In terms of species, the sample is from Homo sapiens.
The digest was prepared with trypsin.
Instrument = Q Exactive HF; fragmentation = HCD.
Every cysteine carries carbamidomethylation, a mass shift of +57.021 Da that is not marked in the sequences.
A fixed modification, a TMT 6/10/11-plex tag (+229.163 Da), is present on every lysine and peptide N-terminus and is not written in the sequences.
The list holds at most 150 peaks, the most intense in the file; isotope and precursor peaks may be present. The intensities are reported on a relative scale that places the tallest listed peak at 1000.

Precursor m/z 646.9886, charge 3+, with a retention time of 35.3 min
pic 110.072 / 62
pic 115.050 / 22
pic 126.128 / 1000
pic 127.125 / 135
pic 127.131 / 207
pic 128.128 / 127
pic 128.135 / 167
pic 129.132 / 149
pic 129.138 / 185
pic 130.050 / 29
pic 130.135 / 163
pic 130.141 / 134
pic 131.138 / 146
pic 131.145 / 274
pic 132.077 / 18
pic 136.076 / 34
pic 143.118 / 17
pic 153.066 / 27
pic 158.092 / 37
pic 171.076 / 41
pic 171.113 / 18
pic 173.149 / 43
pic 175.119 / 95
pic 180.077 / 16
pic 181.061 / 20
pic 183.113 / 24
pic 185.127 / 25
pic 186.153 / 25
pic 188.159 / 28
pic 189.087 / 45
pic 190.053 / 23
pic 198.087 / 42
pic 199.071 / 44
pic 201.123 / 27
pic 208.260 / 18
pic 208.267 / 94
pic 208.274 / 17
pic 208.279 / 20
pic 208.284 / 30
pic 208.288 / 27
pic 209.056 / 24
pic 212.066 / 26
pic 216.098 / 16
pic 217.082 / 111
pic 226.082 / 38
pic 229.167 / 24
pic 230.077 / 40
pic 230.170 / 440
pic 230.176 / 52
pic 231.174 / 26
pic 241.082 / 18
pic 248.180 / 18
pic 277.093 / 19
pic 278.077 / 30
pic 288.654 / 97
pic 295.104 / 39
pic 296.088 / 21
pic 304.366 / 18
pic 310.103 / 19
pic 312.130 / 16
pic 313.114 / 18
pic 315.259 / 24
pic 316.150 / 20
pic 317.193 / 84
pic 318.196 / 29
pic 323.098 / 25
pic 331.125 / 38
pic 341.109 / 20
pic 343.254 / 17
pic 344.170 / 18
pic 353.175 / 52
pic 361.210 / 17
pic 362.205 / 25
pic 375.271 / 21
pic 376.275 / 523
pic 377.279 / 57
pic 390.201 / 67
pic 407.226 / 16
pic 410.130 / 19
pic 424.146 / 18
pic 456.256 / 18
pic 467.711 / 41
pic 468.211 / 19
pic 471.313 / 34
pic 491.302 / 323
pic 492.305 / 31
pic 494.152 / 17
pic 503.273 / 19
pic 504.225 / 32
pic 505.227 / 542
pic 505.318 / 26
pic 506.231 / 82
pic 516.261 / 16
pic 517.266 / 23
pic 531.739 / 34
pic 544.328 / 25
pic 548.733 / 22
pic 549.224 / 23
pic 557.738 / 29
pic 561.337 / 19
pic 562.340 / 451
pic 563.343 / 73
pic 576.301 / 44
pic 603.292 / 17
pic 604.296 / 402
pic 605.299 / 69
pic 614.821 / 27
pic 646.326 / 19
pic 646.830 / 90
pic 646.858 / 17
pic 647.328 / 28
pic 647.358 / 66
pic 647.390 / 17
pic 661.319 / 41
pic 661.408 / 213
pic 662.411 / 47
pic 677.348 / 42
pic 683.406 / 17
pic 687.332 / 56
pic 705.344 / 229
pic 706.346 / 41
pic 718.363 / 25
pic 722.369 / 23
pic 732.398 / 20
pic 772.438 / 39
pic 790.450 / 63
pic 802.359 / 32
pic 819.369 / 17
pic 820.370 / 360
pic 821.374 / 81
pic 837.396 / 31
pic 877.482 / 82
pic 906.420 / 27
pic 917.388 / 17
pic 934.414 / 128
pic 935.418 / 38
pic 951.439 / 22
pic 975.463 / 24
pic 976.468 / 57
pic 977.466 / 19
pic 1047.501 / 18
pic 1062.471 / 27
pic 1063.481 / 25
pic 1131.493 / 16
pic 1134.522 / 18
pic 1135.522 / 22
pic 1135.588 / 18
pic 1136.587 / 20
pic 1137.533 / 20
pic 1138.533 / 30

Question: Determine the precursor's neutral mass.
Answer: 1937.944 Da, obtained as 3 × (m/z − 1.00728).

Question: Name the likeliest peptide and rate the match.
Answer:
* CDVTDNQSEVADK: 99%

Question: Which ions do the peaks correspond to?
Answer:
reporter	126.128
b2	505.227
y1	376.275
y3	562.340
intact tag	230.170
b3	604.296
b5	820.370
y2	491.302
reporter	131.145
b4	705.344
y4	661.408
reporter	127.131
reporter	129.138
reporter	128.135
reporter	130.135
reporter	129.132
reporter	131.138
reporter	127.125
reporter	130.141
b6	934.414
reporter	128.128
int TD	217.082
y6	877.482
b2 iso1	506.231
b5 iso1	821.374
y3 iso1	563.343
b3 iso1	605.299
b1	390.201
y5	790.450
y1 iso1	377.279
b4-H2O	687.332
y4 iso1	662.411
int TD-CO	189.087
int TD-H2O	199.071
a3	576.301
a4	677.348
int QS-H2O	198.087
b4 iso1	706.346
int DN	230.077
y5-H2O	772.438
int TDN	331.125
b6 iso1	935.418
b5-H2O	802.359
y2 iso1	492.305
a6	906.420
b7	1062.471
int VT	201.123
intact tag iso1	231.174
b7 iso1	1063.481
y3-H2O	544.328
a1	362.205
int VT-H2O	183.113
int DVT	316.150
y7++	503.273
int VA	171.113
int TDN-H2O	313.114
b6-NH3	917.388
int VA-CO	143.118
int QS	216.098
b8-H2O	1131.493

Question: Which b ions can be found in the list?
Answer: b1, b2, b3, b4, b5, b6 and b7.

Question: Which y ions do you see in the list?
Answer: y1, y2, y3, y4, y5, y6 and y7.